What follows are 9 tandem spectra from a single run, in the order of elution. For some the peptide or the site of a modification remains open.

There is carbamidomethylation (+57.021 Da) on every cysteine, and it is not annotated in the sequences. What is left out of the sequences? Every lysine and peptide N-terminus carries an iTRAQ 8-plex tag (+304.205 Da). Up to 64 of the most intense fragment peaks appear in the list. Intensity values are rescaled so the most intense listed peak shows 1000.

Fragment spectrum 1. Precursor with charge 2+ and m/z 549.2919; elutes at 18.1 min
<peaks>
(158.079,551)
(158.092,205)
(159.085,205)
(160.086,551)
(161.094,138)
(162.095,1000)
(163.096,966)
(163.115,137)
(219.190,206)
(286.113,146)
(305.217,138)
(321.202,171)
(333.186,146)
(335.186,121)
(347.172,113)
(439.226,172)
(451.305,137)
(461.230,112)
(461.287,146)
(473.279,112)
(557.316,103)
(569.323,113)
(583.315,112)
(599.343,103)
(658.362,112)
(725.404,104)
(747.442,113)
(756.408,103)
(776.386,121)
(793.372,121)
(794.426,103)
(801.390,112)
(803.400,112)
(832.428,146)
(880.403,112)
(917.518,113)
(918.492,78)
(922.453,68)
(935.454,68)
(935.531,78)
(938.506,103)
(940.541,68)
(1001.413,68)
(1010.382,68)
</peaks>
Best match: no confident match

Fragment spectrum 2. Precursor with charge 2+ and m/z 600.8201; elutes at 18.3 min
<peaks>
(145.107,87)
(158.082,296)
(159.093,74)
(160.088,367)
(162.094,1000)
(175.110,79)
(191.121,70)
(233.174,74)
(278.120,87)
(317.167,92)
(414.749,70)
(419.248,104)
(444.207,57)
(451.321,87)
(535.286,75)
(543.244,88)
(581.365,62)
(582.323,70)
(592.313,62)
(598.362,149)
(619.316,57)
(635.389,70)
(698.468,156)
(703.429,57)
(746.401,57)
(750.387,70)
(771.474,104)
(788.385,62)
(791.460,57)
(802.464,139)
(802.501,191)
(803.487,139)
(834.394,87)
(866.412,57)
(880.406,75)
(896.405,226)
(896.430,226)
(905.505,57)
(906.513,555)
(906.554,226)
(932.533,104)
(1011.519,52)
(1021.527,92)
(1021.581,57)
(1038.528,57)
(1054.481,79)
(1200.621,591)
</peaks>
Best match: unknown

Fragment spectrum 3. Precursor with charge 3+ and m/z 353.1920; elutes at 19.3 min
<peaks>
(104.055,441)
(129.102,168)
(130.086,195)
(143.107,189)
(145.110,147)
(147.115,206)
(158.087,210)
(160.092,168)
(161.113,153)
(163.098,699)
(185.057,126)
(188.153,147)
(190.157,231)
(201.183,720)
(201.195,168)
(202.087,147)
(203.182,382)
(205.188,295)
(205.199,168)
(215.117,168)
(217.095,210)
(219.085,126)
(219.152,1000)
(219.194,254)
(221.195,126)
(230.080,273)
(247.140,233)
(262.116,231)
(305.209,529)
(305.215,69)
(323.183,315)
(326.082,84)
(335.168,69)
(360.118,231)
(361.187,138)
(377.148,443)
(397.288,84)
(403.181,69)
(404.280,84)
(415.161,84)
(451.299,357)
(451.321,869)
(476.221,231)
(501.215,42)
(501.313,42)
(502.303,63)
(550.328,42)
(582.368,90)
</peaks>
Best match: no confident match

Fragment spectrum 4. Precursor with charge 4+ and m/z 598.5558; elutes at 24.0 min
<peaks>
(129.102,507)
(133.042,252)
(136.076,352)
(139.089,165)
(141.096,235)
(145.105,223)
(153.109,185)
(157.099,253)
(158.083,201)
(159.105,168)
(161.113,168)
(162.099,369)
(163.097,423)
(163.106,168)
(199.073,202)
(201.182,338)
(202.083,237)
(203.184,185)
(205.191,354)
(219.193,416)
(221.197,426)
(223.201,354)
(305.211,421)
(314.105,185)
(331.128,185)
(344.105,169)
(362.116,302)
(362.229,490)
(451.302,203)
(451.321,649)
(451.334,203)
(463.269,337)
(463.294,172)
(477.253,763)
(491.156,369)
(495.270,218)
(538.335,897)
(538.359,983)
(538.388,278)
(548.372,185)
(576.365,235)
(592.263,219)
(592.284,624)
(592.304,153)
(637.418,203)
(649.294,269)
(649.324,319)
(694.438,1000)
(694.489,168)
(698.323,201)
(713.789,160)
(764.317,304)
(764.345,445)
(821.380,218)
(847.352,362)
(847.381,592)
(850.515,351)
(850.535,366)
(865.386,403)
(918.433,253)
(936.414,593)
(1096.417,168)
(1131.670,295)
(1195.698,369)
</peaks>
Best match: unknown

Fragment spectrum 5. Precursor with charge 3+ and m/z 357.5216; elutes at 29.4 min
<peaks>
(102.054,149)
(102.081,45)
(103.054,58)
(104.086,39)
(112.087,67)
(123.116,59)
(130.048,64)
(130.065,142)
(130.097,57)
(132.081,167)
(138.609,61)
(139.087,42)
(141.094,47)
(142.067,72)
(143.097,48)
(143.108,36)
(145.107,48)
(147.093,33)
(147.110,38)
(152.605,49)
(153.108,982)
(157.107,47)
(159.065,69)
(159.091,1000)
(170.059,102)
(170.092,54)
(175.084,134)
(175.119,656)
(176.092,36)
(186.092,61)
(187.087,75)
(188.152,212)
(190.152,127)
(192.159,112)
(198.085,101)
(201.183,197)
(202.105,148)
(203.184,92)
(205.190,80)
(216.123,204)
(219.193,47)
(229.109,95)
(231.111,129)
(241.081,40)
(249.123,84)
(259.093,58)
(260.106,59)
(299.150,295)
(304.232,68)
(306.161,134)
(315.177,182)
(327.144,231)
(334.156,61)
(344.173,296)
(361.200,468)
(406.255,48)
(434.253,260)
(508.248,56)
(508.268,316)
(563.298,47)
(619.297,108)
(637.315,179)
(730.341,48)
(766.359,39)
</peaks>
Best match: not identified

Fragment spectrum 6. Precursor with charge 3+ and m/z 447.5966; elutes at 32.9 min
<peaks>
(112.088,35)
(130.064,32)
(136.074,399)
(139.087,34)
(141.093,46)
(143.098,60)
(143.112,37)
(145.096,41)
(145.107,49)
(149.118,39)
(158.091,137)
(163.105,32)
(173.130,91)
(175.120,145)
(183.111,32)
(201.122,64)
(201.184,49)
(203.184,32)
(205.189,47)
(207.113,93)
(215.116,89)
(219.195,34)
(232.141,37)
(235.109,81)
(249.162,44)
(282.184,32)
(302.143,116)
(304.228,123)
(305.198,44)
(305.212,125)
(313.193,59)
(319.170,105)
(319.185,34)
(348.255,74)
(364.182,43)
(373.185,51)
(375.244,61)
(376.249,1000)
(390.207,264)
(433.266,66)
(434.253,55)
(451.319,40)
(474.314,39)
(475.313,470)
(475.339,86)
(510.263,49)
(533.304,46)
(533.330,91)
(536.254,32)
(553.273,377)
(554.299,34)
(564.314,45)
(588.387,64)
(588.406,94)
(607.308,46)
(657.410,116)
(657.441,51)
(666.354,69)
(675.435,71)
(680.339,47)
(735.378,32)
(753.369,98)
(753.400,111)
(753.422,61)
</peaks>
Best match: ASVLISGAYR
Certainty: 0.35
Peak identities: {"y1": 175.120, "y5": 553.273, "y6": 666.354, "b1": 376.249, "b4": 675.435, "y1-NH3": 158.091, "a1": 348.255, "imm. R-NH3": 112.088, "imm. Y": 136.074, "whole tag": 305.212}

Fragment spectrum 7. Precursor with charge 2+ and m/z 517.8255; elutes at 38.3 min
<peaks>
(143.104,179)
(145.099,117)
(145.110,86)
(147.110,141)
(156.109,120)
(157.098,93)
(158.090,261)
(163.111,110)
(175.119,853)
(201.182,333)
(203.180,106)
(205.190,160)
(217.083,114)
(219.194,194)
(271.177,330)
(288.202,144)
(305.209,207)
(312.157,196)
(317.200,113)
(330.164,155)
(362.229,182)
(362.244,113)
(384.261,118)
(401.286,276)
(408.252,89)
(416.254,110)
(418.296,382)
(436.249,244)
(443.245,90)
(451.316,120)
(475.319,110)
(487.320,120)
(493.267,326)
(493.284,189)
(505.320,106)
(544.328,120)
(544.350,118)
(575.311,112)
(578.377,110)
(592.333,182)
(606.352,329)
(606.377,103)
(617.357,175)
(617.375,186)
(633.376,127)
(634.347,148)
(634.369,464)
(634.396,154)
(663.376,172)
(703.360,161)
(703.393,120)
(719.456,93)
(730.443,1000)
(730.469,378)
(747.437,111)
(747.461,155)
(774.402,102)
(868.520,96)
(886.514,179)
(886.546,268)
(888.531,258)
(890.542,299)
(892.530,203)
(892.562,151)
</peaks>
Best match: unknown

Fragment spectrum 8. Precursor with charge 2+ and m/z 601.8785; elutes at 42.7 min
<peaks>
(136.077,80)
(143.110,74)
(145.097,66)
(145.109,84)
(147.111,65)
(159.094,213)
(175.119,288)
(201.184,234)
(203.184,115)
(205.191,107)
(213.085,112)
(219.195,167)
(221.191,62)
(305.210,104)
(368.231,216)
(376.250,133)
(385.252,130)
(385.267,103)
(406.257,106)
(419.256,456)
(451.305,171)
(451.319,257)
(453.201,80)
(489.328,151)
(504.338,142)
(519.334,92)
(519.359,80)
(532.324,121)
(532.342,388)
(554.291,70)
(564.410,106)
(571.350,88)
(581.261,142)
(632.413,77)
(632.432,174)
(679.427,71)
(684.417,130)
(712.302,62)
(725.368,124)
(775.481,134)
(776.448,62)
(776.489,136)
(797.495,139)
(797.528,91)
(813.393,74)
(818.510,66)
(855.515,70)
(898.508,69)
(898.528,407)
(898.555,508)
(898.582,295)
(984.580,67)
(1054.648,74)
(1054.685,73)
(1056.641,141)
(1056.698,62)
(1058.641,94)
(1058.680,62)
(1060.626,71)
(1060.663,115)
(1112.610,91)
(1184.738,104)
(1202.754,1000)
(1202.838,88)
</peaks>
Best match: unknown

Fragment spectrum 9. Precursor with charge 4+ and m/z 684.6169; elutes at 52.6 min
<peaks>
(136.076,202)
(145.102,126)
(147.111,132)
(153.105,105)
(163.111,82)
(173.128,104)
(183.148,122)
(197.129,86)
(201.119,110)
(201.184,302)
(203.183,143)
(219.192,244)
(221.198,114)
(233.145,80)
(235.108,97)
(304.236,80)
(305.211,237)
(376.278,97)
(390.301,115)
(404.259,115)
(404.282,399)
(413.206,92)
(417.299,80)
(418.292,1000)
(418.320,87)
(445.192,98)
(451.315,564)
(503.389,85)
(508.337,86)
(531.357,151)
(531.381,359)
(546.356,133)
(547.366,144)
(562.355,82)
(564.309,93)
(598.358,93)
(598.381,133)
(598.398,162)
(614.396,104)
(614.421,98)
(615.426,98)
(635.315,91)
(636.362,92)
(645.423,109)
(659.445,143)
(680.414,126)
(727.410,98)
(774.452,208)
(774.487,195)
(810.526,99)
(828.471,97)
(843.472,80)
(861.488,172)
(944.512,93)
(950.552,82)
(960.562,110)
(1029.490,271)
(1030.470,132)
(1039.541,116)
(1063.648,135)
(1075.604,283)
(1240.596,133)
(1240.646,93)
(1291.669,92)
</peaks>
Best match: unassigned

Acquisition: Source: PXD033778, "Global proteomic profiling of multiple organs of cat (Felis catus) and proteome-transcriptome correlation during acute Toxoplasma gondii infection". The sample originates from Felis catus. Cats were orally infected with Toxoplasma gondii PRU cysts or given PBS, and six organs were harvested on day 7 post-infection. iTRAQ 8-plex proteomics compared infected and control cats in each organ. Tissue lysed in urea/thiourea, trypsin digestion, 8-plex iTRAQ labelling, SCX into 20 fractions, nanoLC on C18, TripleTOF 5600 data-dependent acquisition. Sample conditions: time: 7 days post-infection. Digestion: trypsin. The spectra were recorded on TripleTOF 5600.